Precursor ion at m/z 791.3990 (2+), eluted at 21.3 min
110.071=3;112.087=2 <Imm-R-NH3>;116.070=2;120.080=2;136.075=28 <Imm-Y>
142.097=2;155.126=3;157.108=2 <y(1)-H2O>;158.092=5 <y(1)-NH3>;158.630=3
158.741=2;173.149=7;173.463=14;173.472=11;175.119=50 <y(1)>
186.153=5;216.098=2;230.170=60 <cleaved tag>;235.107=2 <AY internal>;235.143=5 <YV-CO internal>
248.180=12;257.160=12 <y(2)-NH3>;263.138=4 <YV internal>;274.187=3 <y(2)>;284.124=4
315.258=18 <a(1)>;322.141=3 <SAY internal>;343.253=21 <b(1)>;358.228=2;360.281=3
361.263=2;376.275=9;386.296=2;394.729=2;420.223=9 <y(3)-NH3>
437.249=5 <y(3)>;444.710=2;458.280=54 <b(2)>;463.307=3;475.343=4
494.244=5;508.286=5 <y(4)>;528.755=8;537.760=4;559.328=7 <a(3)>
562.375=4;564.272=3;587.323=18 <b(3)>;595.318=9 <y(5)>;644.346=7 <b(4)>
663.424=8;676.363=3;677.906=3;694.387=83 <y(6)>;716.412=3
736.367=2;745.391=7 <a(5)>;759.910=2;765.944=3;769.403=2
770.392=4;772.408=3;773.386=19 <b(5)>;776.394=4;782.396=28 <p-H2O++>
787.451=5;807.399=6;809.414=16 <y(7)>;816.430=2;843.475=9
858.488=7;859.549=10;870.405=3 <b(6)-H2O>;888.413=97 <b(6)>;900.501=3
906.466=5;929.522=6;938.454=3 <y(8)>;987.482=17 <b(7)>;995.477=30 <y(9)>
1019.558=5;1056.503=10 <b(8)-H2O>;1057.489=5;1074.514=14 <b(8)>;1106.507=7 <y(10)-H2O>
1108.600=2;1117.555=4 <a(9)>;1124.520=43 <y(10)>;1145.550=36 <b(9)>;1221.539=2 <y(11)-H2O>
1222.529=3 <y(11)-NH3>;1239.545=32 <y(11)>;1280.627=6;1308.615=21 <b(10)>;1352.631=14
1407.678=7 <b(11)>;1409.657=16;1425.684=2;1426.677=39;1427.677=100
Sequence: [+229.1629]-LDEGEDVSAYVR
Chance of being right: 99%
Mods: a TMT 6/10/11-plex tag on the N-terminus | Formula: C65[13C]4H109N16[15N]O25 | Error: -3.2 ppm | Share of listed intensity explained: 67% | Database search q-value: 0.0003 | Taxon: Chaetomium thermophilum | Neutral mass: 1580.783 Da

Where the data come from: The sample originates from Thermochaetoides thermophila. Recorded for this sample: strain: CGMCC 3.17990; material: mycelium; medium: CCM medium; time: 3 days growth; temperature: 30, 50 and 55 °C mixed in one TMT set; fraction: 1. Protease: trypsin. The fragmentation method was HCD, and the measurements were made on Q Exactive Plus.